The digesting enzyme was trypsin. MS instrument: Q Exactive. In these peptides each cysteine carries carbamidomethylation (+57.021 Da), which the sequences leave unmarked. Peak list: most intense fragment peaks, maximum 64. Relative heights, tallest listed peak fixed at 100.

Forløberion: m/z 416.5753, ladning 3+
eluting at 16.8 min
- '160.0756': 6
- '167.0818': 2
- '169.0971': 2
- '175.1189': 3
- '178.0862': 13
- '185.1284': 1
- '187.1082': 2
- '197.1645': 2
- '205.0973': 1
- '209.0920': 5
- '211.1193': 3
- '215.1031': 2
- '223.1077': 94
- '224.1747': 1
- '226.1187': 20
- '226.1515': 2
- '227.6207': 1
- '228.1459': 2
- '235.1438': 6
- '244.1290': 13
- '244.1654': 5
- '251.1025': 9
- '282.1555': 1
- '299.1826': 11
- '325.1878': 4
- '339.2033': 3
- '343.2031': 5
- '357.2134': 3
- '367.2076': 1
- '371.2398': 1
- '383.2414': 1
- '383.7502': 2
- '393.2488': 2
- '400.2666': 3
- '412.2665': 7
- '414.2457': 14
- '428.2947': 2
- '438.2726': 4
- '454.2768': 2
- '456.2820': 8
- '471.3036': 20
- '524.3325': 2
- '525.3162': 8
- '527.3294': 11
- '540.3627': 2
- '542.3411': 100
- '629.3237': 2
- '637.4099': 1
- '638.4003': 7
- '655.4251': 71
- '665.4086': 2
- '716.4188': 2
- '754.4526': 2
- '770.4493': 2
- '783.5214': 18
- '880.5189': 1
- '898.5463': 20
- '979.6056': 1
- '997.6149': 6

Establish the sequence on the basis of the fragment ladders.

At charge 3+, a precursor m/z of 416.5753 gives a neutral mass of 1246.704 Da.

The y series goes from the C-terminus, and its starting value is water plus a proton (19.018):
y2 244.1654: +225.1476 = possibly K + P (order not shown)
y3 400.2666: +156.1012 = R
y4 471.3036: +71.0370 = A
y5 542.3411: +71.0375 = A
y6 655.4251: +113.0840 = L/I
y7 783.5214: +128.0963 = K
y8 898.5463: +115.0249 = D
y9 997.6149: +99.0686 = V
Going from the last y ion to the whole peptide (MH+): 250.10 = possibly S + Y (order not shown)

From these steps alone: [gap 250.10]VDKLAAR[gap 225.1476]. Any L could be I.

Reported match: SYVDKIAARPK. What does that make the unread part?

250.10 = SY (calculated 250.095)
225.1476 = PK (calculated 225.148)
Whole peptide: calculated 1246.703 Da, measured 1246.704.

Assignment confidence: 99%
Assignments:
185.1284 IA internal
187.1082 VD-CO internal
215.1031 VD internal
223.1077 a2
228.1459 AR internal
244.1290 DK internal
244.1654 y2
251.1025 b2
299.1826 AAR internal
357.2134 DKI internal
383.2414 y3-NH3
383.7502 y7-NH3^2+
400.2666 y3
412.2665 IAAR internal
454.2768 y4-NH3
456.2820 VDKI internal
471.3036 y4
525.3162 y5-NH3
542.3411 y5
638.4003 y6-NH3
655.4251 y6
783.5214 y7
898.5463 y8
979.6056 y9-H2O
997.6149 y9